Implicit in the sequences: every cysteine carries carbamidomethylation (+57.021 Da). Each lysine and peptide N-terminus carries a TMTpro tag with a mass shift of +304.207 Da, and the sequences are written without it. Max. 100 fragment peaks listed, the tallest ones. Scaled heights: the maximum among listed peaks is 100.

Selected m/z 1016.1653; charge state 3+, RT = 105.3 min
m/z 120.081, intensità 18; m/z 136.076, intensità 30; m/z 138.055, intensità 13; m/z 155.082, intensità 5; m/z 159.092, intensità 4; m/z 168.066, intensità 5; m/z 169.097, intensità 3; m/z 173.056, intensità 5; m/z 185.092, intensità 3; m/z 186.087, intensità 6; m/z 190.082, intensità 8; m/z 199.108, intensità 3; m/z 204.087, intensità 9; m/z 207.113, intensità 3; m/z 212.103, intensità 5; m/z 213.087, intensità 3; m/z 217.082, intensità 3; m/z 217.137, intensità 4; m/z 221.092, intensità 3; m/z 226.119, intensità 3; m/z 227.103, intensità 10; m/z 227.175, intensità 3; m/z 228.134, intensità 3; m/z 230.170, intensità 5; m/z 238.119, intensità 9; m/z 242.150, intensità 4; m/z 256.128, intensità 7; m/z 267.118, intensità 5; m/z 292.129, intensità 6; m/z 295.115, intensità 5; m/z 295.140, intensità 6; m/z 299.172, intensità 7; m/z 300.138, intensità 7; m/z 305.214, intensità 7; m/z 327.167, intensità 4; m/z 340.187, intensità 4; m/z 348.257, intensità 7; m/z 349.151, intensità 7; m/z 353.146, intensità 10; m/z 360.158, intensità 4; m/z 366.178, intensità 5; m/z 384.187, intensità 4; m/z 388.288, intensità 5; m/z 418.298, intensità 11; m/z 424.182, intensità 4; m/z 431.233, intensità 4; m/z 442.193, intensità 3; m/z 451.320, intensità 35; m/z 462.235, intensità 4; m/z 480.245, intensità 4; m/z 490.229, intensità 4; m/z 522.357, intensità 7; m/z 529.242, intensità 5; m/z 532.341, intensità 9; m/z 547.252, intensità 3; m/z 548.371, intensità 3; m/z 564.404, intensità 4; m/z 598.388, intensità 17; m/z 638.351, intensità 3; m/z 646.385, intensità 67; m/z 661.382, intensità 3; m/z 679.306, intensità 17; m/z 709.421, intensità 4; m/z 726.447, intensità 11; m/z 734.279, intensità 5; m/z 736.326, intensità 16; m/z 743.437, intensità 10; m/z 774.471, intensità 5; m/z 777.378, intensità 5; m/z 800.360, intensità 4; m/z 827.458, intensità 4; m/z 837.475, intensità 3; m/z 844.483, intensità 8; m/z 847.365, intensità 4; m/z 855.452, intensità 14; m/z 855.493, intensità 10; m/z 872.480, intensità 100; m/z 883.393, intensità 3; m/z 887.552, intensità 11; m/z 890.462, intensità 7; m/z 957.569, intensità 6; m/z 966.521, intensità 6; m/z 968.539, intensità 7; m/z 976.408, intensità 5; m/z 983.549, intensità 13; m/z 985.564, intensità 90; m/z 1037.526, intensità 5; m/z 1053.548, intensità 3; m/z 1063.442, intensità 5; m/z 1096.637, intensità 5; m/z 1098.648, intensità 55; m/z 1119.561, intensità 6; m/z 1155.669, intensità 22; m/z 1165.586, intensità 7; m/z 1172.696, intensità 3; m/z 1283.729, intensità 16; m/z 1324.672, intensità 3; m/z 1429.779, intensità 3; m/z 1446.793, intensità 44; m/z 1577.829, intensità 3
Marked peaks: 190.082 [y2 +GN] | 353.146 [y3 +Y] | 424.182 [y4 +A] | 679.306 [y7 +PGT] | 736.326 [y8 +G] | 883.393 [y9 +F] | 418.298 [b1 +I] | 532.341 [b2 +N] | 646.385 [b3 +N] | 743.437 [b4 +P] | 872.480 [b5 +E] | 985.564 [b6 +L] | 1098.648 [b7 +L] | 1155.669 [b8 +G] | 1283.729 [b9 +Q] | 1446.793 [b10 +Y] | 1577.829 [b11 +M] | 173.056 [y2-NH3] | 855.452 [b5-NH3] | 968.539 [b6-NH3] | 844.483 [a5] | 957.569 [a6] | 155.082 [internal GP] | 186.087 [internal GQ] | 199.108 [internal PE-CO] | 212.103 [internal NP] | 221.092 [internal YG] | 227.103 [internal PE] | 227.175 [internal LL] | 238.119 [internal PGT-H2O] | 256.128 [internal PGT] | 292.129 [internal QY] | 299.172 [internal LGQ] | 327.167 [internal PGTA] | 340.187 [internal PEL] | 349.151 [internal GQY] | 360.158 [internal MID] | 462.235 [internal LGQY] | 490.229 [internal PGTAY] | 547.252 [internal PGTAYG] | 638.351 [internal PELLGQ] | 120.081 [immonium F] | 136.076 [immonium Y] | 305.214 [intact tag]
Rank 1: INNPELLGQYMIDAGTEFGPGTAYGN (high)
Theoretical neutral mass: 3045.4714 Da | Matched intensity: 67% | Observed mass: 3045.474 Da | Residues the ladder does not order: I12-E17, P20-T22, G25-N26

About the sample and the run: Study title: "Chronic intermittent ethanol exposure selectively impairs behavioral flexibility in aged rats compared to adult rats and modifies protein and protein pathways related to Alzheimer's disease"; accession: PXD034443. The sample analysed here came from Rattus norvegicus. The sample: material: hippocampus; time: young adult (8 weeks old at start); tmt mix: ethanol gavage and water gavage rats; fraction: 24. Digestion was done with trypsin. The mass spectrometer used for acquisition was Q Exactive HF.